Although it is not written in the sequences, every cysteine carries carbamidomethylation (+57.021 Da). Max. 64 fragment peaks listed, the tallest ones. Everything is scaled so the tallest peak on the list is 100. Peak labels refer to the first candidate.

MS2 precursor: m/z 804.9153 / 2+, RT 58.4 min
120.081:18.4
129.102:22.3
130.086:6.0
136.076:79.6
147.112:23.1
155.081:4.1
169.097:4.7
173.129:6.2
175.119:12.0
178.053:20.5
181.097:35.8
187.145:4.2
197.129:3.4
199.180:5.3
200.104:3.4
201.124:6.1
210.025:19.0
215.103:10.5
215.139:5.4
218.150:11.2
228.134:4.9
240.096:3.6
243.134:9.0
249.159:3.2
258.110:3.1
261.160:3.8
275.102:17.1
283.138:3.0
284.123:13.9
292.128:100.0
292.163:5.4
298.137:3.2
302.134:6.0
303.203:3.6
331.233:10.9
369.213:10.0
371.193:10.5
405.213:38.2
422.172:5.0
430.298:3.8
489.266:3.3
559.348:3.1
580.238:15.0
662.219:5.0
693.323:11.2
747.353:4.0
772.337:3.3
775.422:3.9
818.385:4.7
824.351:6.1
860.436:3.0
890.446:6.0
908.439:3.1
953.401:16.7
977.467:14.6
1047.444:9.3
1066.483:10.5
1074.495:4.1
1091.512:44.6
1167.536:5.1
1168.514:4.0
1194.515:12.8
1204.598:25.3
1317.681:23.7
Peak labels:
m/z 147.112: y1 +K
m/z 218.150: y2 +A
m/z 331.233: y3 +L
m/z 430.298: y4 +V
m/z 559.348: y5 +E
m/z 775.422: y7 +SE
m/z 890.446: y8 +D
m/z 977.467: y9 +S
m/z 1091.512: y10 +N
m/z 1204.598: y11 +I
m/z 1317.681: y12 +L
m/z 292.128: b2 +YQ
m/z 405.213: b3 +L
m/z 129.102: y1-H2O
m/z 130.086: y1-NH3
m/z 201.124: y2-NH3
m/z 1074.495: y10-NH3
m/z 275.102: b2-NH3
m/z 228.134: int IN
m/z 136.076: Imm-Y
Best candidate: YQLINSDSEEVLAK - strong
Elemental formula: C70H113N17O26
Calculated mass: 1607.8043 Da
Precursor error: +7.3 ppm
Share of listed intensity explained: 56%
Bond coverage: 11 of 13
Residues whose order the peaks leave open: Y1-Q2, S8-E9

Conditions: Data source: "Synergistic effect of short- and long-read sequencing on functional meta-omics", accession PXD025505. The sample: organism: human gut metagenome; material: feces; clinical group: healthy; extract: protein fraction from sequential DNA/RNA/protein extraction, in-gel tryptic digest. The protease used was trypsin. Instrument = Q Exactive HF.